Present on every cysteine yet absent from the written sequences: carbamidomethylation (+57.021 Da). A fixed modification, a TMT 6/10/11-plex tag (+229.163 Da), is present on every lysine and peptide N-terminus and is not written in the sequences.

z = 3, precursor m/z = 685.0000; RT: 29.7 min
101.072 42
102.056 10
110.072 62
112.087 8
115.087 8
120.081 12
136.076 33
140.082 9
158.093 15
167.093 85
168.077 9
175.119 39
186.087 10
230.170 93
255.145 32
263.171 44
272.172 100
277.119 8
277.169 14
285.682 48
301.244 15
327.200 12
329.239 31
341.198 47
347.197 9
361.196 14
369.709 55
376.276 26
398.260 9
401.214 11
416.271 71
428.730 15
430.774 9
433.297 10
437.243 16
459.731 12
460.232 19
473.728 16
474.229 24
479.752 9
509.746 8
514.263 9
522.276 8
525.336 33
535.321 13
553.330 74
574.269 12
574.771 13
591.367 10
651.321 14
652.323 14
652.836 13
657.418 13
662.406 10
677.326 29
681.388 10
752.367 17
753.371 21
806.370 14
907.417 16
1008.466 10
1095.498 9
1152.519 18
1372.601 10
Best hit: VSHQGYGSTTEFEEPR
Confidence: 0.99
Competing matches: none in contention
PTMs: only the fixed ones
Calculated mass: 2051.9751 Da
Species: Mus musculus
Ion assignments: y2+ 272.172; whole tag 230.170; b3+ 553.330; b2+ 416.271; H immonium 110.072; b5++ 369.709; b4++ 341.198; Q immonium 101.072; y1+ 175.119; Y immonium 136.076; a3+ 525.336; y2-NH3+ 255.145; b1+ 329.239; y5+ 677.326; b12-H2O++ 753.371; y10+ 1152.519; y7+ 907.417; a1+ 301.244; y1-NH3+ 158.093; y6+ 806.370; b5-NH3++ 361.196; b3++ 277.169; b3-H2O+ 535.321; F immonium 120.081; y3+ 401.214; b4+ 681.388; y8+ 1008.466; y12+ 1372.601; E immonium 102.056; internal QG 186.087; b7++ 479.752; b2-H2O+ 398.260; y9+ 1095.498; b8-H2O++ 514.263; R-NH3 immonium 112.087; internal EF 277.119

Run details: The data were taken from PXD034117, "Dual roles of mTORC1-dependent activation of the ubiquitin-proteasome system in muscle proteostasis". The sample analysed here came from Mus musculus. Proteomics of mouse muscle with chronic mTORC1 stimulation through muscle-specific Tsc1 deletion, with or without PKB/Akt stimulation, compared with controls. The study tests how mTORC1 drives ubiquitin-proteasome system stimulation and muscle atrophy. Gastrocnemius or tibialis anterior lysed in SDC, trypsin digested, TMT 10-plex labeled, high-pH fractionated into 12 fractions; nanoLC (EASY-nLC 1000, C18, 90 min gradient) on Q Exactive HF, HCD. Sample details: material: skeletal muscle. Digestion: trypsin. Spectrometer: Q Exactive HF.